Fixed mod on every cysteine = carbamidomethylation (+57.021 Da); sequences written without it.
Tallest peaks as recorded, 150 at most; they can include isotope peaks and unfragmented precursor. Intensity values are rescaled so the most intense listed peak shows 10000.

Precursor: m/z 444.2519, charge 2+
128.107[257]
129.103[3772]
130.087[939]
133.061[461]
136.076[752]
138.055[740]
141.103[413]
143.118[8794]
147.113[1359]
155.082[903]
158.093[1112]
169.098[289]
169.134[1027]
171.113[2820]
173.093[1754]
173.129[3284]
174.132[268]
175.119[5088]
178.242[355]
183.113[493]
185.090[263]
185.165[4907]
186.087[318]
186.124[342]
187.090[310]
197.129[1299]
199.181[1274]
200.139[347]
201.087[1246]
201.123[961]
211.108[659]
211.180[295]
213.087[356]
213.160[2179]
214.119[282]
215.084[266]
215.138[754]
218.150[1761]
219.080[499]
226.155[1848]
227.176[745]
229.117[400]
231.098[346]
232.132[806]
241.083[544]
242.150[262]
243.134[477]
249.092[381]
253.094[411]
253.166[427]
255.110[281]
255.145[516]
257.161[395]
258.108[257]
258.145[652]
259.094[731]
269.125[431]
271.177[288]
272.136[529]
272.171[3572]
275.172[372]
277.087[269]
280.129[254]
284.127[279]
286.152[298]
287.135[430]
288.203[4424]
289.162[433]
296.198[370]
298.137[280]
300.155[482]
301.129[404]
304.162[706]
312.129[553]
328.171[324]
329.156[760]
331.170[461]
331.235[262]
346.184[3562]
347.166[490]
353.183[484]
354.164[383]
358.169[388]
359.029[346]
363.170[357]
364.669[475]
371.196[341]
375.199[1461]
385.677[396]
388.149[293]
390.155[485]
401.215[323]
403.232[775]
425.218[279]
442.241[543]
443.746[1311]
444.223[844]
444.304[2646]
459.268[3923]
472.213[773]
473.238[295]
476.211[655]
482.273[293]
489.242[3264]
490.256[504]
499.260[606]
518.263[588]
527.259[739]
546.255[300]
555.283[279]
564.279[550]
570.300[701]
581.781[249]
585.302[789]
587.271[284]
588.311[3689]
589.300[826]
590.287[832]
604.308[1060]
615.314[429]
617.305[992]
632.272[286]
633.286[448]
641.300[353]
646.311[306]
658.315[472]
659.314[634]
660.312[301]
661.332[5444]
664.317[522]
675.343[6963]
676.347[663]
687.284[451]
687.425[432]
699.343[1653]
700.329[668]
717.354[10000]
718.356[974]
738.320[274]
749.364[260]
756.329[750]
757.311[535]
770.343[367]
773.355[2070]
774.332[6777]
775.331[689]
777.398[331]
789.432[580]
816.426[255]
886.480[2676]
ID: IVANSDIR, confident, 99%
Elemental formula: C37H66N12O13 | Theoretical neutral mass: 886.4872 Da | Bonds covered: 5 of 7 | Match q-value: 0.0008 | Precursor neutral mass: 886.489 Da | Stretches of unproven order: I1-V2, N4-S5
Peak annotations: 675.34 y6, 175.12 y1, 185.17 a2, 288.20 y2, 213.16 b2, 158.09 y1-NH3, 604.31 y5, 403.23 y3, 676.35 y6 13C, 658.32 y6-NH3, 473.24 y4-NH3, 271.18 y2-NH3
Further peaks fit a co-eluting peptide: AVEELGNR, charge 2, m/z 444.23; its peaks: 171.11 b2, 289.16 y2, 300.16 b3, 346.18 y3, 459.27 y4, 588.31 y5, 717.35 y6, 816.43 y7

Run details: Organism of origin: Moorella thermoacetica ATCC 39073. Conditions of this sample: strain: ATCC 39073. Proteolysis: trypsin. Data were collected with HCD fragmentation on Orbitrap Fusion Lumos.